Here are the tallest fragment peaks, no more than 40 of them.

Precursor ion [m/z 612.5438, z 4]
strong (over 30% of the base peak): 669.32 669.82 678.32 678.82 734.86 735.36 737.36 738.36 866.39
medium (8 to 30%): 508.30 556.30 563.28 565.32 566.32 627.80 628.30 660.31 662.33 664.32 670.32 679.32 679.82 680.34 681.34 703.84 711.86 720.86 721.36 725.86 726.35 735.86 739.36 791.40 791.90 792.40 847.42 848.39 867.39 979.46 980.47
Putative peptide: ENENKIHC(cam)TQTLLEGDGPKTY
Certainty: near certain
Alternatives: none in contention
PTMs: carbamidomethylation on C8
Precursor mass error: +1.1 ppm
Share of listed intensity explained: 61%
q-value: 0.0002
From protein: Cellular retinoic acid-binding protein 1 (CRABP1, P29762)
Taxon: Homo sapiens
Stretches of unproven order: E1-C8, T9-Q10, P18-Y21
Annotated peaks: y4 (508.30) | y5 (565.32) | b10 2+ (627.80) | y6-H2O (662.33) | b11-H2O 2+ (669.32) | b11 2+ (678.32) | y6 (680.34) | y6 13C (681.34) | y13 2+ (711.86) | b12-H2O 2+ (725.86) | b12 2+ (734.86) | y7 (737.36) | y7 13C (738.36) | b13 2+ (791.40) | b7-NH3 or y8-H2O (848.39) | y8 (866.39) | y8 13C (867.39) | y9 (979.46) | y9 13C (980.47)

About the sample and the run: Origin (species): Homo sapiens. Sample details: material: neural retina; clinical group: healthy (no visual impairment). Proteolysis was carried out with chymotrypsin. Which instrument? timsTOF Pro 2. Low-resolution MS/MS; allow 0.5 m/z on fragment masses.